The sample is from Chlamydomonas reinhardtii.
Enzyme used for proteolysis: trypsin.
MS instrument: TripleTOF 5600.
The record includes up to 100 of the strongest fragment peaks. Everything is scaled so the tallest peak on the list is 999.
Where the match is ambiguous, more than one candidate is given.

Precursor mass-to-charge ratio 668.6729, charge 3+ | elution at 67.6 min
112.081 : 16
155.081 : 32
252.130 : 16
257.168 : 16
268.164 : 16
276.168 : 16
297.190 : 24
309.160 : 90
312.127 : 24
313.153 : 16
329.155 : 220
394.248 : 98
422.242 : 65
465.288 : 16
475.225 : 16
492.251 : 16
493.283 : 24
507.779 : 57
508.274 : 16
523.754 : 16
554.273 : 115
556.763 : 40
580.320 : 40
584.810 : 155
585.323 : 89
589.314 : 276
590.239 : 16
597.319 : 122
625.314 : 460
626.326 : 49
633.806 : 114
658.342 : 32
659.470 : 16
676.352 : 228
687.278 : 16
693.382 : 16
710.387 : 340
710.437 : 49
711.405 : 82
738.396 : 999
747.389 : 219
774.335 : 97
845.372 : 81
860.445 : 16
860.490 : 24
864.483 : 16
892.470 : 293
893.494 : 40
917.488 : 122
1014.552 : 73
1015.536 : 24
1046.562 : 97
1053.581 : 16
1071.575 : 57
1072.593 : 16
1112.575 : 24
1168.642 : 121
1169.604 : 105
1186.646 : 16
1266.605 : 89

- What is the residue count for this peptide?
  20 residues long.

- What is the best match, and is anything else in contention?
  RGDPAGALPGPGLASPS[Phospho]FTR, 90%; alternatively RGDPAGALPGPGLASPSFT[Phospho]R, 5%
Localization is not certain.

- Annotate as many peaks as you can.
  y2+: 276.168
internal-PGPG: 309.160
b3-NH3+: 312.127
b7++: 313.153
b3+: 329.155
internal-PGPGL: 422.242
y4-H3PO4+: 492.251
internal-PGPGLA: 493.283
y10-H3PO4++: 507.779
b6+: 554.273
y10++: 556.763
b13++: 580.320
y12-H3PO4++: 584.810
y5-H3PO4+: 589.314
y4+: 590.239
a7+: 597.319
b7+: 625.314
y12++: 633.806
y6-H3PO4+: 676.352
y5+: 687.278
b8+: 738.396
y7-H3PO4+: 747.389
y6+: 774.335
y7+: 845.372
b10+: 892.470
y9-H3PO4+: 917.488
y10-H3PO4+: 1014.552
b12+: 1046.562
y11-H3PO4+: 1071.575
y12-H3PO4+: 1168.642
y12+: 1266.605

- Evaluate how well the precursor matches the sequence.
  Compared with the calculated m/z (668.6615), the error amounts to +17.1 ppm.

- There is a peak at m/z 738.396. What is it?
  m/z 738.396: b8+, the first 8 residues (RGDPAGAL), charge 1+.